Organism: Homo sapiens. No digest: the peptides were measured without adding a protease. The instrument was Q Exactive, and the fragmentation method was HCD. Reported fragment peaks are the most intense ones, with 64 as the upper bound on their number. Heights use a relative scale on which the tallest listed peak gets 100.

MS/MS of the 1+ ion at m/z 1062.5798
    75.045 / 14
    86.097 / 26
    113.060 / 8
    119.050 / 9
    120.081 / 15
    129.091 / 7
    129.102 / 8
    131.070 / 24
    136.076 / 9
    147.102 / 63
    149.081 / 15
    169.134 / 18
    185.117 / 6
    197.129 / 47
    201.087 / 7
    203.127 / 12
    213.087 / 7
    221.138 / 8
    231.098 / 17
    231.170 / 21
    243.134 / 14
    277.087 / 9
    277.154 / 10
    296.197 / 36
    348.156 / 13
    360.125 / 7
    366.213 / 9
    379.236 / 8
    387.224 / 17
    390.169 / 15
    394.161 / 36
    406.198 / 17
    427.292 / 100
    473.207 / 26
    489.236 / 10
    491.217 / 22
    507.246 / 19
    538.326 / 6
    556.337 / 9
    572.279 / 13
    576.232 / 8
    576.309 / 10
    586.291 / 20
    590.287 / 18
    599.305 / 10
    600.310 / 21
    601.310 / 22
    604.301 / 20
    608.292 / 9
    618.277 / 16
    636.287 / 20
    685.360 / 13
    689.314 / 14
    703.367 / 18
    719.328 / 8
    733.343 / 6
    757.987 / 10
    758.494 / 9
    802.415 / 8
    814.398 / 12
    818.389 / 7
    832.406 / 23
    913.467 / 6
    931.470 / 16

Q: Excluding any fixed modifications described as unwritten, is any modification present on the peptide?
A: No, none to report.

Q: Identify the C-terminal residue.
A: L/I, leucine or isoleucine.

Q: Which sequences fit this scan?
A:
1) TEYLEPVVL (good, 90%)

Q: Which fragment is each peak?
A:
y2: 231.17
y4: 427.29
y5: 556.34
b2: 231.10
b3: 394.16
b4: 507.25
b5: 636.29
b6: 733.34
b7: 832.41
b8: 931.47
y5-H2O: 538.33
b4-H2O: 489.24
b5-H2O: 618.28
b7-H2O: 814.40
b8-H2O: 913.47
a5: 608.29
int PVV: 296.20
int EYL: 406.20
L/I immonium: 86.10
Y immonium: 136.08

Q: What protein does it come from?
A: Translation factor GUF1, mitochondrial (GUF1, Q8N442), residues 467 to 475.

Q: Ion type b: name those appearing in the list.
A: b2, b3, b4, b5, b6, b7 and b8.